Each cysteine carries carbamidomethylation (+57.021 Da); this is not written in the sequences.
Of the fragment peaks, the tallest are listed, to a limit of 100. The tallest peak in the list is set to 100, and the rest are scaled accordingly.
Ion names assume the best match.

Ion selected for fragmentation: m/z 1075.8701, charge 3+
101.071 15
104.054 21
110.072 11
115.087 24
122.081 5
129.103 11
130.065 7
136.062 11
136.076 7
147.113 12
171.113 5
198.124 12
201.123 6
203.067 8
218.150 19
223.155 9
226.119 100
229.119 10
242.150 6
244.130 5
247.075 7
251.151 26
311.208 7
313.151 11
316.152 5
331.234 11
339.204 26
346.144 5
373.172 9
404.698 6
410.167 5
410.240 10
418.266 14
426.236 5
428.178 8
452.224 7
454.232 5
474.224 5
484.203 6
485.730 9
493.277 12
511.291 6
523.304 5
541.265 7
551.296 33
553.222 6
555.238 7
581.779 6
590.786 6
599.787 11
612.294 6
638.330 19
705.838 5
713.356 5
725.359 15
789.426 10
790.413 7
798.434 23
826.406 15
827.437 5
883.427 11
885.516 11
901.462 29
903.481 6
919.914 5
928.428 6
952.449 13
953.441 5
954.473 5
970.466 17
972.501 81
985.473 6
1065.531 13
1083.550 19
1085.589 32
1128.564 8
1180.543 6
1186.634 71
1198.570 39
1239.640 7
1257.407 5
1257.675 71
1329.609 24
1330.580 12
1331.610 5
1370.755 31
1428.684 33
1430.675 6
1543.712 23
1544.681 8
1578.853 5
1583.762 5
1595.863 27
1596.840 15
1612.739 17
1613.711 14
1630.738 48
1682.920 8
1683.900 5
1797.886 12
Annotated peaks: 147.113 is y1, 218.150 is y2, 331.234 is y3, 418.266 is y4, 901.462 is y9, 972.501 is y10, 1085.589 is y11, 1186.634 is y12, 1257.675 is y13, 1370.755 is y14, 1595.863 is y16, 798.434 is y16^2+, 1128.564 is y22^2+, 251.151 is b2, 452.224 is b4, 551.296 is b5, 638.330 is b6, 725.359 is b7, 826.406 is b8, 883.427 is b9, 970.466 is b10, 485.730 is b10^2+, 1083.550 is b11, 1198.570 is b12, 599.787 is b12^2+, 1329.609 is b13, 1428.684 is b14, 1543.712 is b15, 1630.738 is b16, 928.428 is b18^2+, 129.103 is y1-18, 201.123 is y2-17, 1578.853 is y16-17, 789.426 is y16-18^2+, 404.698 is b8-18^2+, 952.449 is b10-18, 953.441 is b10-17, 1065.531 is b11-18, 590.786 is b12-18^2+, 705.838 is b14-18^2+, 1612.739 is b16-18, 1613.711 is b16-17, 919.914 is b18-17^2+, 223.155 is a2, 198.124 is int PQ-28, 203.067 is int DS, 226.119 is int PQ, 229.119 is int ID, 242.150 is int QL, 247.075 is int DM, 313.151 is int SPQ, 316.152 is int SID, 339.204 is int PQL, 346.144 is int DMV, 373.172 is int GSID, 410.240 is int PQLA, 426.236 is int SPQL, 428.178 is int DSPQ, 511.291 is int PQLAT, 101.071 is imm(Q), 104.054 is imm(M), 110.072 is imm(H)
Hits:
#1 HLSNVSSTGSIDMVDSPQLATLADEVS[Dehydrated]ASLAK - very low
#2 HLSNVSSTGSIDMVDSPQLATLADE[Dehydrated]VSASLAK - very low
#3 HLSNVSSTGSIDMVDSPQLATLAD[Dehydrated]EVSASLAK - very low
The peaks do not settle the modification site.
Organism: Homo sapiens
Precursor neutral mass: 3224.588 Da

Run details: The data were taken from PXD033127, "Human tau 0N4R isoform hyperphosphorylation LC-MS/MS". Species: Homo sapiens. Experimental condition: material: recombinant tau 0N4R protein; genotype: wild type tau; treatment: PKA then GSK-3beta phosphorylation. Peptides were produced with trypsin as the protease. Instrument | Q Exactive.